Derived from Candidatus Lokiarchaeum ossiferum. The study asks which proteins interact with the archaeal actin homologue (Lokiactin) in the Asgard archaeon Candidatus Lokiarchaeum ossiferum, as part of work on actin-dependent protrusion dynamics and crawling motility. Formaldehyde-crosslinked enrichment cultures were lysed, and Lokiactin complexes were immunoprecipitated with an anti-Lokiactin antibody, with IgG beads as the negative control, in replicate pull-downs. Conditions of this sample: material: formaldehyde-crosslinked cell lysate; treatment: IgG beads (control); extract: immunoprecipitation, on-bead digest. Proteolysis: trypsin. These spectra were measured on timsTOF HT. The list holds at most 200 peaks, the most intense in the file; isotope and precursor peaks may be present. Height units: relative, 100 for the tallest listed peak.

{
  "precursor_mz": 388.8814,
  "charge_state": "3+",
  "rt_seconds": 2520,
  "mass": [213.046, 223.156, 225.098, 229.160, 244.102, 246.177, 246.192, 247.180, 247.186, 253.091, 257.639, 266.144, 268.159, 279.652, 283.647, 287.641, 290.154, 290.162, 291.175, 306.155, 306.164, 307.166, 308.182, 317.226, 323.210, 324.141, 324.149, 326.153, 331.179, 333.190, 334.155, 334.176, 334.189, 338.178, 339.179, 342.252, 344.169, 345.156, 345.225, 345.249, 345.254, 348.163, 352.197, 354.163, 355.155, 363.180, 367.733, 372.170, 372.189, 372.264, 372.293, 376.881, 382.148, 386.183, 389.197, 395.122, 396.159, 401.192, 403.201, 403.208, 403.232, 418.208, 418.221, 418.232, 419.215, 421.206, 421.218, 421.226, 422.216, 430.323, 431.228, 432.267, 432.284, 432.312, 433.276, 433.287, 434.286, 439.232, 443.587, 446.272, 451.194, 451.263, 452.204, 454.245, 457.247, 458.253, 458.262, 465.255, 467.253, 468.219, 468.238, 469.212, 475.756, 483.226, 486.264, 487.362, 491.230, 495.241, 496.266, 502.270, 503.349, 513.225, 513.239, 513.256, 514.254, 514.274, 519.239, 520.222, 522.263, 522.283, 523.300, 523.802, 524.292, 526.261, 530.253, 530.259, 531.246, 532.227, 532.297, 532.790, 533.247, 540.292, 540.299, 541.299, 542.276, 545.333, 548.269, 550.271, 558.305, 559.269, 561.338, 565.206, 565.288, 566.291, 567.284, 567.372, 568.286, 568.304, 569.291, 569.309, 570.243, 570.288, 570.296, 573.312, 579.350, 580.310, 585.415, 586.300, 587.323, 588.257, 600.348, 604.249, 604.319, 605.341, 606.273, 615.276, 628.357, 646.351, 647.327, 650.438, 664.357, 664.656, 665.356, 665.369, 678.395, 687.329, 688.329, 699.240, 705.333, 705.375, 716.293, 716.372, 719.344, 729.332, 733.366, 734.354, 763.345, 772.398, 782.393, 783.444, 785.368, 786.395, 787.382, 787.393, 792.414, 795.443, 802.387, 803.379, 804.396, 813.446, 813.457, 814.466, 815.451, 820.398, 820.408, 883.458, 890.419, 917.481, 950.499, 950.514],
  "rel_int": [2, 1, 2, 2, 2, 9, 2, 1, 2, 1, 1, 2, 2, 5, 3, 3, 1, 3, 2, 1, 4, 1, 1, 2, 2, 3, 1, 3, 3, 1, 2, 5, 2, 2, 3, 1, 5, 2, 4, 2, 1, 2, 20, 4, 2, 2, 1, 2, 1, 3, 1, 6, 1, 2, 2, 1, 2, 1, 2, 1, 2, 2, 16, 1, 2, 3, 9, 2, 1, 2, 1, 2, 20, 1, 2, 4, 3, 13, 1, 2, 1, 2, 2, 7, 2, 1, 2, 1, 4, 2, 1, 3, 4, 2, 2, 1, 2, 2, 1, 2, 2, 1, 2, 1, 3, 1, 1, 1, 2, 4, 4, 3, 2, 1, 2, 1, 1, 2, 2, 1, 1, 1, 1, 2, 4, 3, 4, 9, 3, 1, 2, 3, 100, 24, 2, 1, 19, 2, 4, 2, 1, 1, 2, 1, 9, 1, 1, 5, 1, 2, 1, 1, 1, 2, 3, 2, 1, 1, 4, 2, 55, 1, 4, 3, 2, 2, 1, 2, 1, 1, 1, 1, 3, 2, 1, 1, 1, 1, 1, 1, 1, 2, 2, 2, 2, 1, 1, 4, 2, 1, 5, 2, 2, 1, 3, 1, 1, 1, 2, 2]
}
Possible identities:
1. TIHSFFSVVK (very strong)
Monoisotopic mass: 1163.6339 Da | Precursor error: -9.9 ppm | Share of listed intensity explained: 25% | Protein match: Helicase ATP-binding domain-containing protein (NEF87_001046, A0ABY6HQD2) | Neutral mass: 1163.622 Da | Residues whose order the peaks leave open: V9-K10
What each peak is: 246.177 y2, 247.180 y2 isotope, 334.176 FSV internal, 334.189 b3-H2O, 345.249 y3, 352.197 b3, 372.170 HSF internal, 421.218 b4-H2O, 432.284 y4, 433.287 y4 isotope, 439.232 b4, 467.253 y8-NH3 2+, 469.212 SFFS internal, 475.756 y8 2+, 519.239 HSFF internal, 523.300 y9-H2O 2+, 523.802 y9-H2O 2+ isotope, 532.297 y9 2+, 558.305 a5, 561.338 y5-H2O, 568.286 b5-H2O, 569.291 b5-H2O isotope, 579.350 y5, 586.300 b5, 705.375 a6, 733.366 b6, 795.443 y7-H2O, 802.387 b7-H2O, 813.457 y7, 814.466 y7 isotope, 820.408 b7, 950.514 y8